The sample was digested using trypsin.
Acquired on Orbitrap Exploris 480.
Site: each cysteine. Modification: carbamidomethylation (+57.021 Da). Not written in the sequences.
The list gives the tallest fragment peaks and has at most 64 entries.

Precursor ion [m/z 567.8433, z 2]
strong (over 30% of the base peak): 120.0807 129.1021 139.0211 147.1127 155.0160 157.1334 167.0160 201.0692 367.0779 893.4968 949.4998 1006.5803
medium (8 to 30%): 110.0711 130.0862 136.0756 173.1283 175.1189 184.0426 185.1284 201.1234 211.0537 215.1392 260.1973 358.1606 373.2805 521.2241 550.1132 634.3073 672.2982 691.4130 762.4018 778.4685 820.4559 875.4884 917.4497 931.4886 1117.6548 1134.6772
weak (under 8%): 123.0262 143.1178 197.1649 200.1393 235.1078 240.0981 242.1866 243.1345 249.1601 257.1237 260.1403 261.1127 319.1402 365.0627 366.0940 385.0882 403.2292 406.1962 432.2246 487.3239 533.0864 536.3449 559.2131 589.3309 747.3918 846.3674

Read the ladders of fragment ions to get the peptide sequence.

Precursor record: m/z 567.8433 | charge 2+ | neutral mass 1133.672 Da.

Series: y; read from: C-terminus; start: water plus a proton (19.018):
y1 147.1127: +128.0949 = K
y2 260.1973: +113.0846 = L/I
y3 373.2805: +113.0832 = L/I
y4 536.3449: +163.0644 = Y
y6 778.4685: +242.1236 = a mass that would fit E + L/I, or K + N
y7 893.4968: +115.0283 = D
y8 1006.5803: +113.0835 = L/I
Delta (MH+ - last y): 128.10 = K

b-ion series, N-terminus onward, starting at 1.007 (a proton):
b2 242.1866: +241.1793 = a mass that would fit K + L/I
b(n) 762.4018: +520.2152 = an unresolved gap
b(n) 875.4884: +113.0866 = L/I
Between the last b ion and the whole peptide (MH+ - H2O): 241.18 = a mass that would fit K + L/I

The steps fix KLD<gap 242.1236>YLLK, where a mass stands for residues that they leave open. I and L are not distinguished.

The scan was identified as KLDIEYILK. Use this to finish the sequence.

- IE: calculated 242.127, observed 242.1236
Whole peptide: calculated 1133.670 Da, measured 1133.672.

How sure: almost certain, 99%
Interpreted peaks: 129.1021 [y1-18], 893.4968 [y7], 147.1127 [y1], 1006.5803 [y8], 136.0756 [imm(Y)], 1134.6772 [precursor], 260.1973 [y2], 521.2241 [int DIEY], 762.4018 [b6], 875.4884 [b7], 130.0862 [y1-17], 358.1606 [int DIE], 778.4685 [y6], 373.2805 [y3], 536.3449 [y4], 406.1962 [int IEY], 242.1866 [b2]
Likely co-fragmented peptide: ALEEGFNLIK, 2+, precursor 567.31. Ions: 185.1284 [b2], 487.3239 [y4], 691.4130 [y6], 820.4559 [y7], 949.4998 [y8]